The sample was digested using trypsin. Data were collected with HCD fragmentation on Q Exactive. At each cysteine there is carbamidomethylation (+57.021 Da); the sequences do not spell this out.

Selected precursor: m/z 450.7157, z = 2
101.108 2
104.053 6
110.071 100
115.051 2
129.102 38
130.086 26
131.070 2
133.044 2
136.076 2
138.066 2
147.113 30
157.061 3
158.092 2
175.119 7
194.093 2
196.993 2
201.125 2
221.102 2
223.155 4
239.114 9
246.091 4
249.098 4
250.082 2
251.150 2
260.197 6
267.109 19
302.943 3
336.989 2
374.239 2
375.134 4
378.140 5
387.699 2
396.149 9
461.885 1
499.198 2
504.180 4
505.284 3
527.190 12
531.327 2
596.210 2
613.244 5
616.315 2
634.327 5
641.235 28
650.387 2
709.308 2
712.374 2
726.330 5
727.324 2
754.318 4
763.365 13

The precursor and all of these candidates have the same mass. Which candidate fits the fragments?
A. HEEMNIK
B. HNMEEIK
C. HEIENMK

HEEMNIK, option A. A count of matched b and y ions gives 11 for A, 5 for B and 5 for C.

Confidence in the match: 99%
Fragment annotation: y1 (147.113), y2 (260.197), y3 (374.239), y4 (505.284), y5 (634.327), y6 (763.365), b2 (267.109), b3 (396.149), b4 (527.190), b5 (641.235), b6 (754.318), y1-18 (129.102), y1-17 (130.086), y5-18 (616.315), b2-18 (249.098), b3-18 (378.140), a2 (239.114), a4 (499.198), a5 (613.244), internal-MN (246.091), internal-EMN (375.134), imm K (101.108), imm M (104.053), imm H (110.071)